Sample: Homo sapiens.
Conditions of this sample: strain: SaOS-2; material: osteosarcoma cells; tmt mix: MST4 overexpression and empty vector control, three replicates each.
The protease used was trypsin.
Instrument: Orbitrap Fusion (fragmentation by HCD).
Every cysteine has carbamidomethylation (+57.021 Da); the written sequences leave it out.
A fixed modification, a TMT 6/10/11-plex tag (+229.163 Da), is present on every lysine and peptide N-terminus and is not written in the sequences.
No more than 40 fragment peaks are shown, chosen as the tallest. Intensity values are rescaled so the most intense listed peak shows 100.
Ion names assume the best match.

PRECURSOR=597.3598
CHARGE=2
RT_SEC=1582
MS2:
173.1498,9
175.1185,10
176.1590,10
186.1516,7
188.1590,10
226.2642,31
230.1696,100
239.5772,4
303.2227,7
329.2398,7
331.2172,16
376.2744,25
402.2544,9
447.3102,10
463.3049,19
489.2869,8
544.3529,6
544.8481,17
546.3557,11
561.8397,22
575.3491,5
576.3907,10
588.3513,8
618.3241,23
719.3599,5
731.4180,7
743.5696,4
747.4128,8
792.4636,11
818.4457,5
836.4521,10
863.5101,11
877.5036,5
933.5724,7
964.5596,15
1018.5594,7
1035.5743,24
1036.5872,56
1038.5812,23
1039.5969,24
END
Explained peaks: 230.1696 is whole tag; 303.2227 is a1; 331.2172 is b1; 376.2744 is y1; 402.2544 is b2; 463.3049 is y2; 489.2869 is b3; 576.3907 is y3; 588.3513 is precursor-H2O²⁺; 618.3241 is b4; 731.4180 is b5; 792.4636 is y5; 818.4457 is b6; 863.5101 is y6
Peptide: TASELSK
Estimated confidence: very high
Modified residues: only the fixed ones
Explained intensity: 43%
Bonds covered: 6 of 6
Taxon: Homo sapiens
Neutral mass: 1192.705 Da
Stretches of unproven order: none